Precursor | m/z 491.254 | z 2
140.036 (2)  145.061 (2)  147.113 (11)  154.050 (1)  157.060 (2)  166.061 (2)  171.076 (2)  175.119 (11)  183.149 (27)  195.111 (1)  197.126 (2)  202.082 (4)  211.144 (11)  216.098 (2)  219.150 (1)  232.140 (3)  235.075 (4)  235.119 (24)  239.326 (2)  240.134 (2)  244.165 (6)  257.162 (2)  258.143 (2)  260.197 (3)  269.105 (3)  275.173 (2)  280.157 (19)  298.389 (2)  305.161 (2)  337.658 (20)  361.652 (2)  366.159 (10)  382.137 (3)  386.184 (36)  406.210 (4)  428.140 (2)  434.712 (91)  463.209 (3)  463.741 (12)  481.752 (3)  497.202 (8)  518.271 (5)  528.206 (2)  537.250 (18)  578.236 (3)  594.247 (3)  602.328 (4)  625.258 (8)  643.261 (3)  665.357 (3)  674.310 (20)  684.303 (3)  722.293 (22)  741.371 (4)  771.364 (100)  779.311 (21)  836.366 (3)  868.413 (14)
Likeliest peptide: LPPHMMQK [near certain]
PTMs: none
Molecular formula: C43H72N12O10S2
Monoisotopic mass: 980.4936 Da
Bond coverage: 7 of 7
Neutral mass: 980.493 Da
Order not shown by the fragments: none
Fragment assignments: 771.364 -> y6 | 434.712 -> y7++ | 386.184 -> y6++ | 183.149 -> a2 | 235.119 -> int. PH | 674.310 -> y5 | 337.658 -> y5++ | 537.250 -> y4 | 868.413 -> y7 | 211.144 -> b2 | 147.113 -> y1 | 366.159 -> int. PHM | 625.258 -> int. PHMMQ | 497.202 -> int. PHMM | 406.210 -> y3 | 463.209 -> int. PPHM | 269.105 -> int. HM | 594.247 -> int. PPHMM | 528.206 -> int. HMMQ | 275.173 -> y2 | 257.162 -> y2-H2O | 258.143 -> y2-NH3 | 195.111 -> int. PP

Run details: The sample was taken from Arabidopsis thaliana. The proteins had been digested by trypsin.